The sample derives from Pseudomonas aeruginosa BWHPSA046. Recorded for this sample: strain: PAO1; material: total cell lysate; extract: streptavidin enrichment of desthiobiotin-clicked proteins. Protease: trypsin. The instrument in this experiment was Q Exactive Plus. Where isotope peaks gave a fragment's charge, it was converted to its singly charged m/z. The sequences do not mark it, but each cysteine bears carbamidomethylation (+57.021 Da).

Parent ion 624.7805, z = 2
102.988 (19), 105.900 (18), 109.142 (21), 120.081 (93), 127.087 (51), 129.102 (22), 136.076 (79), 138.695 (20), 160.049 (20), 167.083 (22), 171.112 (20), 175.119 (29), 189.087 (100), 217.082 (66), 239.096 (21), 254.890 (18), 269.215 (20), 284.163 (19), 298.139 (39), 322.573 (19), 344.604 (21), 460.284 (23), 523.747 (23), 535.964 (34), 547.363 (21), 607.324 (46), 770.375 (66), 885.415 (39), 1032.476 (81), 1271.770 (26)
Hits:
* SEFDYDLFGR: almost certain, 99%
Formula: C57H77N13O19; Matched intensity: 55%; Bonds covered: 5 of 9; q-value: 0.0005; Organism: Pseudomonas aeruginosa; Stretches of unproven order: S1-E2, D6-G9
Fragment assignments:
175.119	y1 +R
607.324	y5
770.375	y6 +Y
885.415	y7 +D
1032.476	y8 +F
217.082	b2 +SE
189.087	a2
120.081	imm(F)
136.076	imm(Y)